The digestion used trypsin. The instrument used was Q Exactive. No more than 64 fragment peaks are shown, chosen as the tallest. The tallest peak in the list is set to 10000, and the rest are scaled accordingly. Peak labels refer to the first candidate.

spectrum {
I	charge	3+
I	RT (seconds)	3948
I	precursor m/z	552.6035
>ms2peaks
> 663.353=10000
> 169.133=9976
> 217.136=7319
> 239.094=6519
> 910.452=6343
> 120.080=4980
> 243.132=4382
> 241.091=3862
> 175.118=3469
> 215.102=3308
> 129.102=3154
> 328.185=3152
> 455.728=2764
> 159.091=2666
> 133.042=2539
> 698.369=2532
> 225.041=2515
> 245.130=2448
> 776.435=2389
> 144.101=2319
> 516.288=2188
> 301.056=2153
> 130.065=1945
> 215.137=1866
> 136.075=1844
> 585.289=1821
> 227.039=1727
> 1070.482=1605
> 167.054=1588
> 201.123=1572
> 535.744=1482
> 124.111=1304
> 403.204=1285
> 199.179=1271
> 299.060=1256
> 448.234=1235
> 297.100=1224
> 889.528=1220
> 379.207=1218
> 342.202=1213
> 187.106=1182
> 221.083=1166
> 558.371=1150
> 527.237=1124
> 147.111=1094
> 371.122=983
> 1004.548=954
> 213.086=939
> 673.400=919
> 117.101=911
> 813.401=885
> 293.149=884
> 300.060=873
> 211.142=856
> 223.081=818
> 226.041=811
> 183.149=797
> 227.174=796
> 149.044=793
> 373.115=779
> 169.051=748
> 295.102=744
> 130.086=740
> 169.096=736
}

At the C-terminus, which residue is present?
Arginine, symbol R.

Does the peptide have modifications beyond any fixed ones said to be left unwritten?
Yes, list carbamidomethylation on C6 and carbamidomethylation on C11.

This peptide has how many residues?
Peptide length = 13 residues.

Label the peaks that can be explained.
217.136 → a2
910.452 → y7
175.118 → y1
455.728 → y7 2+
133.042 → immonium C(cam)
698.369 → y5
245.130 → b2
585.289 → y4
1070.482 → y8
535.744 → y8 2+
448.234 → y3
342.202 → internal LEV
527.237 → y8-NH3 2+
813.401 → y6
293.149 → y4 2+
373.115 → internal C[Carbamidomethyl]PD

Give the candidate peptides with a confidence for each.
* LMLEVC[Carbamidomethyl]PDIHC[Carbamidomethyl]LR - 99%

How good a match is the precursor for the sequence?
Error -6.4 ppm vs. calculated m/z 552.6071.

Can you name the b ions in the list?
b2.

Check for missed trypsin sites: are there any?
None.

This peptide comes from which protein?
Hydrogenase maturation protein (hypE, A0A088NNR9), residues 236 to 248.